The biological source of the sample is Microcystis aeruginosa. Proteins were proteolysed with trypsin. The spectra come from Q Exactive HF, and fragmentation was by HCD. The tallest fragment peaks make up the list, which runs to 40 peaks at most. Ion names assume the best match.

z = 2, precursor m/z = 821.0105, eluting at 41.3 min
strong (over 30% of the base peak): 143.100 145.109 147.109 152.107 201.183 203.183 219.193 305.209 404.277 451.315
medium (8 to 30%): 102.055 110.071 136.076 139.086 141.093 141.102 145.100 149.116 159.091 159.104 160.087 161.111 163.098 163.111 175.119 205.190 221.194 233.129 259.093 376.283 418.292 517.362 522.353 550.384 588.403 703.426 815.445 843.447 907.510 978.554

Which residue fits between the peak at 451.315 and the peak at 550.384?
Taking the difference yields 99.069, in agreement with valine (V), residue mass 99.068.

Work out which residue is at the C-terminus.
Lysine, K.

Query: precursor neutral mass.
1640.006 Da = 2 × (m/z − 1.00728).

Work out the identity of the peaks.
404.277 = b1, 451.315 = y1, 305.209 = tag ion, 703.426 = b4, 517.362 = b2, 978.554 = b7, 550.384 = y2, 376.283 = a1, 588.403 = b3, 907.510 = b6

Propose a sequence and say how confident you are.
[iTRAQ8plex]-VLADFGAIVK[iTRAQ8plex]
Posterior probability: 99%
Lower-ranked matches: none close

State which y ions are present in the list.
y1 and y2.

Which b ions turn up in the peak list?
b1, b2, b3, b4, b6 and b7.